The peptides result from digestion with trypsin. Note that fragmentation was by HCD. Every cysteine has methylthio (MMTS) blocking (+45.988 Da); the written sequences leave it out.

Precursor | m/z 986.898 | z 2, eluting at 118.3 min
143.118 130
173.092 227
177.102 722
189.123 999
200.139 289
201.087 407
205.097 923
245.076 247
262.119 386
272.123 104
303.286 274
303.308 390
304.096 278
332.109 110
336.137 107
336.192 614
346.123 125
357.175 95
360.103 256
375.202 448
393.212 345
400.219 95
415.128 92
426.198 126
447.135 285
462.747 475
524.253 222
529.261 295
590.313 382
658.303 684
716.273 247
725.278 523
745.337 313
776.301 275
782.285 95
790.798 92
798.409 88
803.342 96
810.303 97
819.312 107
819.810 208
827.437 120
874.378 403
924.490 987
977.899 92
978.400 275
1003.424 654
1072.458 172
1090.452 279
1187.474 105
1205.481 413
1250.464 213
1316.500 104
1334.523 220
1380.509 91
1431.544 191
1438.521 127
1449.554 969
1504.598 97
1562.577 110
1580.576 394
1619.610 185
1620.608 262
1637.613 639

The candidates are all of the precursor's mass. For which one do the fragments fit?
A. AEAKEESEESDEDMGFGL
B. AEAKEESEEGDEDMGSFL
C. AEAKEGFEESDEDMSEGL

Final answer: A, AEAKEESEESDEDMGFGL.

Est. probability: 99%
Peak identities: a2 = 173.09, int(GF-CO) = 177.10, y2 = 189.12, int(AK) = 200.14, b2 = 201.09, int(GF) = 205.10, int(DE) = 245.08, int(GFG) = 262.12, b3 = 272.12, int(DMG) = 304.10, int(ESD) = 332.11, int(MGF) = 336.14, y3 = 336.19, int(EES) = 346.12, int(DED) = 360.10, y4-H2O = 375.20, y4 = 393.21, b4 = 400.22, int(SDED) = 447.14, y5 = 524.25, b5 = 529.26, b6 = 658.30, b13-H2O²⁺ = 716.27, b13²⁺ = 725.28, b7 = 745.34, b14-NH3²⁺ = 782.29, b14²⁺ = 790.80, b15-H2O²⁺ = 810.30, b15²⁺ = 819.31, b15²⁺ iso1 = 819.81, b8 = 874.38, prec-H2O²⁺ = 977.90, b9 = 1003.42, b10 = 1090.45, b11-H2O = 1187.47, b11 = 1205.48, b12 = 1334.52, b13-H2O = 1431.54, b13 = 1449.55, b14-H2O = 1562.58, b15-H2O = 1619.61, b15-H2O iso1 = 1620.61, b15 = 1637.61